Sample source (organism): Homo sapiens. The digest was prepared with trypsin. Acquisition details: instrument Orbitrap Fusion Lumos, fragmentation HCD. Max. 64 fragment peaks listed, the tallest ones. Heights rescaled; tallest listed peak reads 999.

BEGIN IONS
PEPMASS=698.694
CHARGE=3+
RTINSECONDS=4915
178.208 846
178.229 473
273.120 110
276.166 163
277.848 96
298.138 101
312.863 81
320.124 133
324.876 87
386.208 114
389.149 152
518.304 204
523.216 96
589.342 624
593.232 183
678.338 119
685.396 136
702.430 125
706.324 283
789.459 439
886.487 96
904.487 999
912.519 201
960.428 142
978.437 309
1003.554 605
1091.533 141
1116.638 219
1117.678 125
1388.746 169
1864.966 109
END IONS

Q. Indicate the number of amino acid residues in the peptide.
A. 18 residues.

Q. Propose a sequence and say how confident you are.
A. LC(+57.02)DFGISGQLVDSIAK(+114.04)TR, very high, 99%

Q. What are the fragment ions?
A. [(276.17, "y2+"), (518.30, "y3+"), (589.34, "y4+"), (702.43, "y5+"), (789.46, "y6+"), (904.49, "y7+"), (1003.55, "y8+"), (1116.64, "y9+"), (1388.75, "y12+"), (389.15, "b3+"), (706.32, "b6+"), (978.44, "b9+"), (685.40, "y5-NH3+"), (960.43, "b9-H2O+"), (273.12, "int SGQ"), (320.12, "int DFG")]

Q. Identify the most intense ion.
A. Ion: y7+. m/z: 904.487. Corresponds to the last 7 residues (DSIAKTR), charge 1+.

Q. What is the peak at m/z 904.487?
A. The annotation at m/z 904.487 is y7+, which stands for the last 7 residues (DSIAKTR), charge 1+.